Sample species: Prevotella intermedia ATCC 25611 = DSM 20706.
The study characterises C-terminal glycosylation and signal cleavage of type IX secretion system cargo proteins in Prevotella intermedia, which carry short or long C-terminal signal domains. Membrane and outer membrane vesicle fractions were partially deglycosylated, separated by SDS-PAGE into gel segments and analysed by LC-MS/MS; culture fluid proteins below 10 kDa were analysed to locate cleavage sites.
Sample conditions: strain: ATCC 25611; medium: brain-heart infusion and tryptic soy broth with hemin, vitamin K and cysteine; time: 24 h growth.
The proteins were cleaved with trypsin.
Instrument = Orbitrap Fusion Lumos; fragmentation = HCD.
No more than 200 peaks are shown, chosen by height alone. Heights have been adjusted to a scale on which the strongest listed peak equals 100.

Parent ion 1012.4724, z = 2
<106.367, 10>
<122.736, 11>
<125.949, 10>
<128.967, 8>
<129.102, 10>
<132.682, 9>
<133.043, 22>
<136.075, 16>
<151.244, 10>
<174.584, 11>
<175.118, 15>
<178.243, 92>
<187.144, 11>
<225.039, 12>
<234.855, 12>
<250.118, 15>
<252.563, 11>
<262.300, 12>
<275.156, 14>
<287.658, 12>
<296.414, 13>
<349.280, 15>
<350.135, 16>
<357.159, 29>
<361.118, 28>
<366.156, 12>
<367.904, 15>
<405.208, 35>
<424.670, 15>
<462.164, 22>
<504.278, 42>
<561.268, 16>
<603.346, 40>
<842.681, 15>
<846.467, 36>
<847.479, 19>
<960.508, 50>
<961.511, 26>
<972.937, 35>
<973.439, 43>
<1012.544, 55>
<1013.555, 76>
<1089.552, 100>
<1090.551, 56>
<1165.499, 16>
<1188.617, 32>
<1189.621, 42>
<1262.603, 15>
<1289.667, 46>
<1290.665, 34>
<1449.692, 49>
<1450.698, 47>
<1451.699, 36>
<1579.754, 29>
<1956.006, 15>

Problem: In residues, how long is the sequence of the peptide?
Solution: Residue count: 18.

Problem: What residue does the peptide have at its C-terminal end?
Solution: Arginine (R)

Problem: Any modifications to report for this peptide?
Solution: Yes: carbamidomethylation on C3 and carbamidomethylation on C6.

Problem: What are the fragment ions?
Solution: y1 +R 175.12, y3 +TE 405.21, y4 +V 504.28, y5 +V 603.35, y8 +GSV 846.47, y9 +N 960.51, y10 +E 1089.55, y11 +V 1188.62, y12 +T 1289.67, y13 +C(cam) 1449.69, b3-H2O 357.16, a2 187.14, int(C(cam)AE) 361.12, int(TC(cam)AE) 462.16, C(cam) immonium 133.04, y9 M+1 961.51, y10 M+1 1090.55, y11 M+1 1189.62, y12 M+1 1290.67, y13 M+1 1450.70, y13 M+2 1451.70

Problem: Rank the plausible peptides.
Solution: ITC(cam)AEC(cam)TVENGSVVVTER
Estimated probability: 99%

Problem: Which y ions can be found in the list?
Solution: y1, y3, y4, y5, y8, y9, y10, y11, y12 and y13.

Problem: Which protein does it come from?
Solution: DUF6383 domain-containing protein (PI172_1234, A0AAD1F7D6), residues 134 to 151; the same sequence is also encoded elsewhere (other genes: 5).

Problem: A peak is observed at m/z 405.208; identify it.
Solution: m/z 405.208, ion y3, the last 3 residues (TER), charge 1+.

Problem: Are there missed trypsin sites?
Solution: No.